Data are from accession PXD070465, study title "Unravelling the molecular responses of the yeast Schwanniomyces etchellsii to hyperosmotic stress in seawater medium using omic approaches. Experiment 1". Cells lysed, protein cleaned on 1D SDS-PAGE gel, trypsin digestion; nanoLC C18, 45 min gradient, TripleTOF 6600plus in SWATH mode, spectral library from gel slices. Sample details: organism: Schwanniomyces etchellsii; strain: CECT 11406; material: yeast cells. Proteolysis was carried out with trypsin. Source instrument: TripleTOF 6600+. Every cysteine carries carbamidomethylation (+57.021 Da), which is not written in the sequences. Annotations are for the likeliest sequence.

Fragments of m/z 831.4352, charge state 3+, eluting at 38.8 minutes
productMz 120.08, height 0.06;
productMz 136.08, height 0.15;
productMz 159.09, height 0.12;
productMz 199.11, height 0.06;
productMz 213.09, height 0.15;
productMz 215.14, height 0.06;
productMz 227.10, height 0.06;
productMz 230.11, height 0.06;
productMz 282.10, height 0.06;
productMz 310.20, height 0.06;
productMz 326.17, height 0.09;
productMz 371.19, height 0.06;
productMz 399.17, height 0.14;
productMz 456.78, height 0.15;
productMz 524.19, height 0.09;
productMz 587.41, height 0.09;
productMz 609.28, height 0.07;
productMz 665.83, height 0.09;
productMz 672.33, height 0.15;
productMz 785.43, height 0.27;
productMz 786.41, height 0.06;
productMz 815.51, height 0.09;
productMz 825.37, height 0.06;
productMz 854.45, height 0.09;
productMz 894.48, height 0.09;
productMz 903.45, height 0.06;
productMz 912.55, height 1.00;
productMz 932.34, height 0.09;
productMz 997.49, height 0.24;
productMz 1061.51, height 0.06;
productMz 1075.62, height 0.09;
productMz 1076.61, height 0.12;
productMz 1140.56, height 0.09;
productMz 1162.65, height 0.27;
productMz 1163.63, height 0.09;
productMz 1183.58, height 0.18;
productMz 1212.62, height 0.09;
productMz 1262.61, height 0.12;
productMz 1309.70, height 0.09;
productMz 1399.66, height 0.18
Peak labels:
y7+: 815.51
y8+: 912.55
y8++: 456.78
y9+: 1075.62
y10+: 1162.65
y11+: 1309.70
y14++: 854.45
b6+: 672.33
b7+: 785.43
b9+: 997.49
b10+: 1183.58
b11++: 665.83
b12-H2O+: 1399.66
int. PD: 213.09
int. PDW: 399.17
imm. Y: 136.08
imm. W: 159.09
Proposed peptides: {"LRDGTEIPDWFSYPEVVSILR": "90%"}
Formula: C115H174N28O34; Intensity explained: 66%; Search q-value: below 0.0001; Observed mass: 2491.284 Da; Residues the ladder does not order: L1-E6, P8-D9, E15-R21